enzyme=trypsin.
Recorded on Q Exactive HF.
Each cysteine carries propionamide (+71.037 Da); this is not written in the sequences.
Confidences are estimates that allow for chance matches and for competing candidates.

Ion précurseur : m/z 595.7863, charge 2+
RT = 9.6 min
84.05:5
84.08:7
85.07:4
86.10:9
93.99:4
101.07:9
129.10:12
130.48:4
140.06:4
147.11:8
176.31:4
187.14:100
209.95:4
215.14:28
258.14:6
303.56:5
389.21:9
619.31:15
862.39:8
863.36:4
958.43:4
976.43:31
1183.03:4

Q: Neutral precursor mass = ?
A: 1189.558 Da, obtained as 2 × (m/z − 1.00728).

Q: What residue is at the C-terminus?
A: Lysine (K).

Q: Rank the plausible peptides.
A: TLNDQTENQK (very strong, 99%)

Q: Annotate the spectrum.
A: y1 = 147.11, y3 = 389.21, y5 = 619.31, y7 = 862.39, y8 = 976.43, b2 = 215.14, y1-H2O = 129.10, y2-NH3 = 258.14, y8-H2O = 958.43, a2 = 187.14, imm(E-H2O) = 84.05, imm(K-NH3) = 84.08, imm(L/I) = 86.10, imm(Q) = 101.07